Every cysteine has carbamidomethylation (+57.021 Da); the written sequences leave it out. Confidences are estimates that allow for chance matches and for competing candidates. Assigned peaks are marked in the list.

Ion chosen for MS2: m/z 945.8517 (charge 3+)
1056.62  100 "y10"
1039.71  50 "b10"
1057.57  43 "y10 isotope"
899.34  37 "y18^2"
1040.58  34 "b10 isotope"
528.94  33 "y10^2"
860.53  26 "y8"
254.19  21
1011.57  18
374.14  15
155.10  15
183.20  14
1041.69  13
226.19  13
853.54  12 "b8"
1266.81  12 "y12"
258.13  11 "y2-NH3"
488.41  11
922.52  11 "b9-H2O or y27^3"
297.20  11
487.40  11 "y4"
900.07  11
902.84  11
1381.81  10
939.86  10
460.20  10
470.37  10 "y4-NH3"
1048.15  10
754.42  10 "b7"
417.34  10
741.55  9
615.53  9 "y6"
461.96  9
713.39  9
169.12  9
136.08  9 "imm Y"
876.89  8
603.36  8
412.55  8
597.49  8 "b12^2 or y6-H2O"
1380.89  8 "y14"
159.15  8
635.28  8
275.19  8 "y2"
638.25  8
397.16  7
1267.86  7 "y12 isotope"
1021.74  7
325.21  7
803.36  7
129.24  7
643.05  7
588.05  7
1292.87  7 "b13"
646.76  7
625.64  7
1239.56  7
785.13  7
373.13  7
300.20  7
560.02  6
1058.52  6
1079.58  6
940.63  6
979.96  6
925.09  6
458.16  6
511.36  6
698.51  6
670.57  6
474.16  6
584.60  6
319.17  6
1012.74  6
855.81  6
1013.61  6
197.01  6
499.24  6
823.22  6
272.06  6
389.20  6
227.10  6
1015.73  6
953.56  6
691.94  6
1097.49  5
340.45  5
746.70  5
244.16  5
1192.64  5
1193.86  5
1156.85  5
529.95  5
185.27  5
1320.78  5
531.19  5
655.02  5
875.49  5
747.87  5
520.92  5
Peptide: AVRPCGIVSVPGVYGGPIPVNMGAIVQK
Estimated confidence: almost certain
PTMs: only the fixed ones
Chemical formula: C127H211N35O34S2
Calculated monoisotopic mass: 2834.5299 Da
Precursor mass error: +1.2 ppm
Bonds covered: 11 of 27
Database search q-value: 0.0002
Order not shown by the fragments: A1-I7, S9-V10, P11-V13, P17-I18, P19-V20, N21-M22, G23-A24, I25-V26, Q27-K28

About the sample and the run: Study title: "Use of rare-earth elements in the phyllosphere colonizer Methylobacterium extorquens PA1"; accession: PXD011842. Origin (species): Methylorubrum extorquens PA1. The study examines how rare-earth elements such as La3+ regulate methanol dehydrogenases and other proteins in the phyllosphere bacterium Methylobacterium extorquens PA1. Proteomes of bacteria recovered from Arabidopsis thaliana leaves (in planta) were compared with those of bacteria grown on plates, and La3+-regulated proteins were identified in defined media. Experimental condition: strain: PA1; material: bacterial cells. The protein sample was treated with trypsin for digestion. The spectra come from Orbitrap Fusion, and fragmentation was by HCD. Expect fragment mass errors of up to 0.5 m/z.